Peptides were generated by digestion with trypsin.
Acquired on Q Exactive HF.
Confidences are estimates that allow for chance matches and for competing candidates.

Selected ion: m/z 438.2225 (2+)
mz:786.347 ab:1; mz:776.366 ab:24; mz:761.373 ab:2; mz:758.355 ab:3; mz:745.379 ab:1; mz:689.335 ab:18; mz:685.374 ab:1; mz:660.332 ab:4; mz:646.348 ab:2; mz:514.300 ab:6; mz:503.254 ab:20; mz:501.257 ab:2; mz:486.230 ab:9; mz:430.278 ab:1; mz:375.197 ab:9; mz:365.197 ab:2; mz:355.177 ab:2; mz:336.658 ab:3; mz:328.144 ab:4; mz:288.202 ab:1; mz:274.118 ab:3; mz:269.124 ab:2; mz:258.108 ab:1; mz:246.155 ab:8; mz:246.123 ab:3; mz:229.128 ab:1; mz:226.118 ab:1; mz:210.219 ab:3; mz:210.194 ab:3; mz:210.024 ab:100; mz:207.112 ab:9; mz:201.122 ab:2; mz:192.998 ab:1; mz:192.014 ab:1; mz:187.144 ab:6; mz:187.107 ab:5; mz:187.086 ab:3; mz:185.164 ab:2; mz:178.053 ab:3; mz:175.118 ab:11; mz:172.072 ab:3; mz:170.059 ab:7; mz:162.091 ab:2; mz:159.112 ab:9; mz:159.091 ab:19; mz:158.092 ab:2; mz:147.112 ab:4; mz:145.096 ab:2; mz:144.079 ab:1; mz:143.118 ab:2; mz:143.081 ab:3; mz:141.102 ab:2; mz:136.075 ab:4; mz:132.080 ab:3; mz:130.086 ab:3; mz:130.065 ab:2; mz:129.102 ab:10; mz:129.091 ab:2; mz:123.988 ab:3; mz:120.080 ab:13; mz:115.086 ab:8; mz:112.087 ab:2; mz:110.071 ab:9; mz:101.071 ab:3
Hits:
- VSWQEAR (prob. 0.99)
Mods: none
Chemical formula: C38H58N12O12
Intensity explained: 37%
Cleavages seen: 6 of 6
Fragment ions: 101.071 [imm Q], 112.087 [imm R-NH3], 158.092 [y1-NH3], 159.091 [imm W], 159.112 [a2], 175.118 [y1], 187.107 [b2], 229.128 [y2-NH3], 246.155 [y2], 336.658 [y5-NH3++], 355.177 [b3-H2O], 375.197 [y3], 486.230 [y4-NH3], 503.254 [y4], 689.335 [y5], 758.355 [y6-H2O], 776.366 [y6]